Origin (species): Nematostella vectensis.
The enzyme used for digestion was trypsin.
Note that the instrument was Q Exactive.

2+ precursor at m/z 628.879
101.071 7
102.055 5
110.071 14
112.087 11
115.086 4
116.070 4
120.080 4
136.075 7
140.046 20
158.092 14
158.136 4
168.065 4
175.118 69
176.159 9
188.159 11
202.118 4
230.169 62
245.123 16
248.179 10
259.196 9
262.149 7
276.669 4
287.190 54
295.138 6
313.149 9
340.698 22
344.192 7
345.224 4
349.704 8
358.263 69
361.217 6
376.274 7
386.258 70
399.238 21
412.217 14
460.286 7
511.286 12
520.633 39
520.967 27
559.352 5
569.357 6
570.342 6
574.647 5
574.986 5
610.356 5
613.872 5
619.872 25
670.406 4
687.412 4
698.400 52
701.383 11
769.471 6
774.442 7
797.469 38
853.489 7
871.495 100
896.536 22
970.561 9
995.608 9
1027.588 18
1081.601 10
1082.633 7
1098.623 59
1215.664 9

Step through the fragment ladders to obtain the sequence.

The precursor, m/z 628.879 with charge state 2+, has neutral mass 1255.743 Da.

The y-ion series, read from the C-terminus, with a start of 19.018 (water plus a proton):
y1 175.118: +156.100 = R
y2 262.149: +87.031 = S
y3 361.217: +99.068 = V
y4 460.286: +99.069 = V
y5 559.352: +99.066 = V
y6 687.412: +128.060 = Q
y7 774.442: +87.030 = S
y8 871.495: +97.053 = P
y9 970.561: +99.066 = V
Intact peptide (MH+) less the final y ion: 286.19 = G with the terminal +229.16

b fragments, read from the N-terminus, starting with one proton (1.007):
b1 287.190: +286.183 = G with the terminal +229.16
b2 386.258: +99.068 = V
b4 570.342: +184.084 = a gap, perhaps P + S
b5 698.400: +128.058 = Q
b6 797.469: +99.069 = V
b7 896.536: +99.067 = V
b8 995.608: +99.072 = V
b9 1082.633: +87.025 = S
MH+ - H2O - last b ion: 156.11 = R

The matched sequence, [TMT6plex]-GVPSQVVVSR, has a theoretical mass of 1255.745 Da.

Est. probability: 0.99
Matched peaks: immonium Q 101.071 | immonium R-NH3 112.087 | y1-NH3 158.092 | y1 175.118 | cleaved tag 230.169 | y2-NH3 245.123 | a1 259.196 | y2 262.149 | b1 287.190 | int. PSQ-H2O 295.138 | int. PSQ 313.149 | y3-NH3 344.192 | a2 358.263 | y3 361.217 | b2 386.258 | int. VPSQ 412.217 | y4 460.286 | int. PSQVV 511.286 | y5 559.352 | b4 570.342 | int. PSQVVV 610.356 | precursor-H2O++ 619.872 | a5 670.406 | y6 687.412 | b5 698.400 | a6 769.471 | y7 774.442 | b6 797.469 | y8-H2O 853.489 | y8 871.495 | b7 896.536 | y9 970.561 | b8 995.608 | b9 1082.633